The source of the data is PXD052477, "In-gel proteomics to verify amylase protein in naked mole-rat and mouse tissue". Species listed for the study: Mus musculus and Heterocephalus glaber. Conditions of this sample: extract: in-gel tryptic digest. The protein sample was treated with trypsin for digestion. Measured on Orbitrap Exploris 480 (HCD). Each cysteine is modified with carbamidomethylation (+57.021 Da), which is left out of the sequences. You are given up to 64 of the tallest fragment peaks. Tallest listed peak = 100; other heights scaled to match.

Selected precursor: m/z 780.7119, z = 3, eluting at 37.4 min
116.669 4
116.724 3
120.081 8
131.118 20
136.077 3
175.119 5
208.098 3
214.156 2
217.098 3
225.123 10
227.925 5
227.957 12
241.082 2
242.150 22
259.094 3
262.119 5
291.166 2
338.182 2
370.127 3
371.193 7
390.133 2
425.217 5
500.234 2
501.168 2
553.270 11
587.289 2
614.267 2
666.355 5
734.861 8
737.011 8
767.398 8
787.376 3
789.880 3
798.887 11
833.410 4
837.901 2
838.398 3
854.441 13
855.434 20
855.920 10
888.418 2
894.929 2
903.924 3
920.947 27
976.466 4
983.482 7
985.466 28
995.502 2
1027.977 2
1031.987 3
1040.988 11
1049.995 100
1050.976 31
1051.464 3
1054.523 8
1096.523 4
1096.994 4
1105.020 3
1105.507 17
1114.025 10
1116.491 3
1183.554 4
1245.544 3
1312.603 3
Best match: LQEEMLQREEAESTLQSYR [near certain, 99%]
Modified residues: none
Molecular formula: C97H158N28O37S
Monoisotopic mass: 2339.1063 Da
Intensity explained: 70%
Backbone bonds with an ion: 18 of 18
Organism: Heterocephalus glaber
Observed mass: 2339.114 Da
Peak labels: 175.119 y1; 338.182 y2; 425.217 y3; 553.270 y4; 666.355 y5; 767.398 y6; 854.441 y7; 983.482 y8; 1054.523 y9; 1183.554 y10; 1312.603 y11; 734.861 y12²⁺; 798.887 y13²⁺; 855.434 y14²⁺; 920.947 y15²⁺; 985.466 y16²⁺; 1049.995 y17²⁺; 1114.025 y18²⁺; 242.150 b2; 371.193 b3; 500.234 b4; 787.376 b13²⁺; 837.901 b14²⁺; 789.880 y13-H2O²⁺; 976.466 y16-H2O²⁺; 1040.988 y17-H2O²⁺; 1105.020 y18-H2O²⁺; 1105.507 y18-NH3²⁺; 225.123 b2-NH3; 214.156 a2; 241.082 int(EE-H2O); 259.094 int(EE); 390.133 int(EEM); 136.077 imm(Y); 838.398 b14²⁺+i